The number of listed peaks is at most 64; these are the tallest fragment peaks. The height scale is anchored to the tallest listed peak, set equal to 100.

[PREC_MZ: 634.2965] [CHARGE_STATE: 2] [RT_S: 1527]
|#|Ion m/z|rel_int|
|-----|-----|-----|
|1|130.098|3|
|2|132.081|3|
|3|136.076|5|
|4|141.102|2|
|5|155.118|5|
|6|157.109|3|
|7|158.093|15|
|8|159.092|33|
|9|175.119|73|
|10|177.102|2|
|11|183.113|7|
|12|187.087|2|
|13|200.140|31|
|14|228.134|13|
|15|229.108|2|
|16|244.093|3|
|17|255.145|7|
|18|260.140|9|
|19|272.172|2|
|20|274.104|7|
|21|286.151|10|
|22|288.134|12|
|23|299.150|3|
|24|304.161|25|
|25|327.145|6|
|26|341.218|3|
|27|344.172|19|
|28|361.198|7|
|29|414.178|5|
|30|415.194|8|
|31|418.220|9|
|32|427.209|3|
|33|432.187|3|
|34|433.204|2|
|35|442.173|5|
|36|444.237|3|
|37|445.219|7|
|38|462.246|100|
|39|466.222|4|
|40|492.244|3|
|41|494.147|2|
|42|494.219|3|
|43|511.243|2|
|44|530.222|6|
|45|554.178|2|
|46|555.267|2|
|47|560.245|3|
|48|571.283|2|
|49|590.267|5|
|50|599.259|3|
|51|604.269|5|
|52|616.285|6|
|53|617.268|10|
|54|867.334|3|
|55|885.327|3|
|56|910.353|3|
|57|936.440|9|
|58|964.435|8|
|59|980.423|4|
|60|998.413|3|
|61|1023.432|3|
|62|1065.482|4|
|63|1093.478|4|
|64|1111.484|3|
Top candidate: NLIEQTNEER with a sodium ion in place of a proton (+21.982 Da) (unlocalised), probable
From protein: Clusterin (CLU, Q29482)
Protein positions: 57-66
Measured neutral mass: 1266.578 Da
Peak labels:
y1 175.12
a2 200.14
y2 304.16
y1-NH3 158.09
b2 228.13
y2-H2O 286.15
a8 936.44
b8 964.44
y3-H2O 415.19
y4-NH3 530.22
a9 1065.48
b9 1093.48
int IE(+21.98)QT 494.22
y1-H2O 157.11
y8-NH3 1023.43
b3 341.22
y7-NH3 910.35
b4 492.24
y3 433.20

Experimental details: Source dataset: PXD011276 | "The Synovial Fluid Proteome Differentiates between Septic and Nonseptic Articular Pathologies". The specimen is from Equus caballus. The protease used was trypsin. Recorded on Q Exactive.